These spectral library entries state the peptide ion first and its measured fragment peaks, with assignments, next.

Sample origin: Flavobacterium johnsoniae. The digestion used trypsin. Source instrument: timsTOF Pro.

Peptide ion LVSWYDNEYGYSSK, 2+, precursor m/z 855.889
{237.16, 7%}, {246.12, 34%}, {257.91, 9%}, {300.19, 51%} = b3, {321.18, 23%} = y3
{331.21, 7%}, {387.20, 6%}, {391.20, 9%}, {409.27, 10%}, {427.30, 10%}
{436.15, 8%}, {437.19, 16%}, {440.26, 15%}, {441.25, 5%}, {450.26, 8%}
{468.26, 31%} = b4-H2O, {470.30, 8%}, {484.23, 20%} = y4, {486.27, 5%} = b4, {486.28, 7%}
{541.26, 12%} = y5, {542.27, 9%}, {550.26, 2%}, {551.27, 9%}, {552.21, 7%} = int(SWYD)
{552.25, 3%}, {569.25, 6%}, {579.21, 11%}, {591.35, 7%}, {603.33, 10%}
{613.76, 8%}, {615.32, 8%}, {621.23, 7%}, {621.34, 8%}, {622.33, 17%}
{631.33, 8%} = b5-H2O, {649.23, 9%}, {649.33, 6%} = b5, {650.24, 8%}, {652.28, 5%}
{664.24, 4%}, {666.23, 8%}, {685.24, 10%}, {690.36, 12%}, {697.79, 10%} = y11-NH3^2+
{698.26, 8%}, {698.29, 12%} = y11-NH3^2+ isotope, {699.87, 13%}, {704.32, 34%} = y6, {705.76, 3%}
{706.79, 41%}, {706.82, 3%}, {719.82, 14%}, {741.30, 10%} = y12-NH3^2+, {747.34, 7%}
{749.28, 8%}, {755.25, 10%}, {767.29, 5%}, {775.91, 10%}, {777.27, 4%}
{789.33, 18%}, {795.29, 9%}, {799.35, 18%} = y13^2+, {807.52, 9%}, {835.30, 6%}
{846.88, 38%} = prec-H2O^2+, {890.36, 9%}, {902.38, 6%}, {905.51, 5%}, {913.33, 12%}
{924.33, 7%}, {947.42, 46%} = y8, {1007.41, 8%}, {1045.42, 8%} = y9-NH3, {1062.44, 51%} = y9
{1062.44, 39%}, {1112.42, 6%}, {1134.43, 6%}, {1135.48, 5%}, {1169.58, 5%}
{1170.53, 6%} = b9, {1171.51, 5%}, {1179.08, 4%}, {1208.50, 9%}, {1209.45, 9%}
{1225.50, 96%} = y10, {1225.68, 7%}, {1231.57, 6%}, {1272.52, 5%}, {1281.58, 9%}
{1356.58, 5%}, {1411.58, 4%} = y11, {1412.60, 6%}, {1468.59, 7%}, {1480.57, 11%}
{1498.62, 100%} = y12, {1710.77, 79%} = prec, {1712.87, 20%}
Reliability: 99%